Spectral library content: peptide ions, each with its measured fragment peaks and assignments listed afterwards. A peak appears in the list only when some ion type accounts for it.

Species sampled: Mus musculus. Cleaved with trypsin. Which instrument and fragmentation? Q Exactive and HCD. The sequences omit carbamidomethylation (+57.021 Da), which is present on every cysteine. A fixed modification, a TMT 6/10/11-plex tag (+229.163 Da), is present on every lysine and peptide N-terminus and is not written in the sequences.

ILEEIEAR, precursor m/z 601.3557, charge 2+
102.056;11 "immonium E"
112.087;8 "immonium R-NH3"
157.109;3 "y1-H2O"
158.093;23 "y1-NH3"
175.119;56 "y1"
215.139;4 "int LE-CO"
225.123;2 "int LE-H2O"
229.130;13 "y2-NH3"
230.171;77 "whole tag"
241.082;1 "int EE-H2O"
243.134;10 "int LE"
246.156;100 "y2"
259.093;3 "int EE"
315.260;20 "a1"
343.255;34 "b1"
354.167;4 "int LEE-H2O"
372.177;9 "int LEE"
375.199;3 "y3"
428.344;1 "a2"
456.339;18 "b2"
471.258;1 "y4-NH3"
485.260;3 "int LEEI"
488.284;15 "y4"
501.220;1 "int EEIE"
557.387;3 "a3"
585.382;26 "b3"
617.327;10 "y5"
686.431;9 "a4"
714.424;48 "b4"
746.368;4 "y6"
799.512;5 "a5"
827.508;17 "b5"
859.453;15 "y7"
928.556;3 "a6"
956.551;13 "b6"
Confidence: 99%

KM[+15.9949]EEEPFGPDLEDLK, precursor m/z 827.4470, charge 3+
120.081;8 "immonium F"
230.170;100 "whole tag"
270.109;13 "int GPD"
376.276;60 "y1"
489.360;57 "y2"
561.300;9 "b5++"
587.427;11 "b1"
604.388;22 "y3"
609.827;5 "b6++"
680.373;8 "y10++"
733.430;19 "y4"
846.514;15 "y5"
928.551;7 "b4-CH4SO"
961.542;6 "y6"
1057.596;13 "b5-CH4SO"
1058.594;14 "y7"
1115.616;9 "y8"
1359.739;6 "y10"
Confidence: 99%

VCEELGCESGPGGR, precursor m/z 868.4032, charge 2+
112.088;6 "immonium R-NH3"
133.043;2 "immonium C(cam)"
155.082;8 "int GP"
158.093;9 "y1-NH3"
175.119;17 "y1"
212.104;3 "int GPG"
230.171;100 "whole tag"
232.141;2 "y2"
269.125;2 "int GPGG"
272.136;5 "y3-NH3"
301.244;30 "a1"
329.239;34 "b1"
369.188;15 "y4-NH3"
386.216;6 "y4"
426.210;9 "y5-NH3"
443.238;10 "y5"
461.276;6 "a2"
489.270;15 "b2"
512.262;2 "y6-H2O"
530.268;30 "y6"
590.316;9 "a3"
618.313;14 "b3"
659.311;3 "y7"
719.363;8 "a4"
747.355;24 "b4"
819.340;2 "y8"
859.893;2 "prec-NH3++"
876.364;9 "y9"
917.461;7 "b6"
989.452;13 "y10"
1077.499;6 "b7"
1118.493;6 "y11"
1206.533;3 "b8"
1407.562;7 "y13"
1408.566;10 "y13 13C"
Confidence: 99%

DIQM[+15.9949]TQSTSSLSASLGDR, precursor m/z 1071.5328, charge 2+
112.087;3 "immonium R-NH3"
157.108;4 "y1-H2O"
158.092;5 "y1-NH3"
175.119;48 "y1"
230.170;41 "whole tag"
317.203;4 "a1"
345.197;100 "b1"
430.285;27 "a2"
458.281;44 "b2"
547.282;4 "y5"
558.346;11 "a3"
586.340;44 "b3"
669.377;6 "b4-CH4SO"
705.350;6 "y7"
770.429;3 "b5-CH4SO"
905.469;5 "y9"
992.490;5 "y10"
1039.537;25 "prec-CH4SO++"
1093.546;4 "y11"
Confidence: 98%

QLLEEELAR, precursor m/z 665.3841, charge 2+
102.056;19 "immonium E"
112.087;11 "immonium R-NH3"
157.109;7 "y1-H2O"
157.134;4 "int LA-CO"
158.093;32 "y1-NH3"
175.119;100 "y1"
185.129;6 "int LA"
227.176;4 "int LL"
229.130;21 "y2-NH3"
230.170;81 "whole tag"
241.082;13 "int EE-H2O"
243.134;10 "int LE"
246.156;8 "y2"
259.093;18 "int EE"
330.234;40 "a1"
342.214;9 "y3-NH3"
354.166;5 "int LEE-H2O"
358.229;90 "b1"
359.240;44 "y3"
370.125;7 "int EEE-H2O"
372.177;7 "int LEE"
388.135;6 "int EEE"
443.319;11 "a2"
470.274;5 "y4-H2O"
471.313;59 "b2"
488.283;33 "y4"
501.220;5 "int LEEE"
556.402;4 "a3"
584.397;43 "b3"
617.326;31 "y5"
656.871;7 "prec-NH3++"
685.445;6 "a4"
713.440;43 "b4"
746.369;8 "y6"
814.489;6 "a5"
842.484;42 "b5"
859.452;17 "y7"
943.532;10 "a6"
971.526;57 "b6"
1084.605;10 "b7"
Confidence: 99%

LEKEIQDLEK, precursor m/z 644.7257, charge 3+
102.055;5 "immonium E"
230.170;100 "whole tag"
315.260;9 "a1"
343.254;11 "b1"
376.276;45 "y1"
415.281;6 "b3++"
444.303;5 "a2"
472.297;12 "b2"
479.803;33 "b4++"
487.308;10 "y2-H2O"
505.319;17 "y2"
536.346;7 "b5++"
600.374;8 "b6++"
618.403;32 "y3"
638.724;3 "prec-H2O+++"
657.888;39 "b7++"
714.431;3 "b8++"
733.429;11 "y4"
778.946;4 "b9++"
779.452;5 "b9++ 13C"
795.461;4 "y9++"
795.966;5 "y9++ 13C"
843.476;5 "y5-H2O"
861.489;7 "y5"
958.599;3 "b4"
974.569;5 "y6"
1314.770;4 "b7"
Confidence: 99%